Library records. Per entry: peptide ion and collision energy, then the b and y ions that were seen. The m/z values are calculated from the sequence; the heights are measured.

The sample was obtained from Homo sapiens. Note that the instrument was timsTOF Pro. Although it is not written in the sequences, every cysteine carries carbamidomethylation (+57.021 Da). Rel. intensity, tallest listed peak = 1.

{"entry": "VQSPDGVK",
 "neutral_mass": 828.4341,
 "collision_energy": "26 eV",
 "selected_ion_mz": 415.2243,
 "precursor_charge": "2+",
 "peak_list": [[303.20, 1.00, "y3"], [418.23, 0.71, "y4"], [515.28, 0.64, "y5"], [602.31, 0.71, "y6"], [683.34, 0.17, "b7"], [730.37, 0.52, "y7"]]}

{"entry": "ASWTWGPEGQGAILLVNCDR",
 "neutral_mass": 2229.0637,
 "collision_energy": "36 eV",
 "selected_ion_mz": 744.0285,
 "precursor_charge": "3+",
 "peak_list": [[564.22, 0.51, "y4"], [663.29, 0.70, "y5"], [776.37, 0.59, "y6"], [889.46, 1.00, "y7"], [943.46, 0.93, "y17++"], [1002.54, 0.65, "y8"], [1073.58, 0.57, "y9"], [1130.60, 0.55, "y10"]]}

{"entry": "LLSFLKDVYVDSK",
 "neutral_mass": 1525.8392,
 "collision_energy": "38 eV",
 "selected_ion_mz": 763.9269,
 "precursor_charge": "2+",
 "peak_list": [[227.18, 1.00, "b2"], [461.28, 0.48, "b4"], [574.36, 0.26, "b5"], [710.37, 0.50, "y6"], [953.49, 0.58, "y8"], [1066.58, 0.43, "y9"], [1213.65, 0.10, "y10"], [1300.68, 0.32, "y11"]]}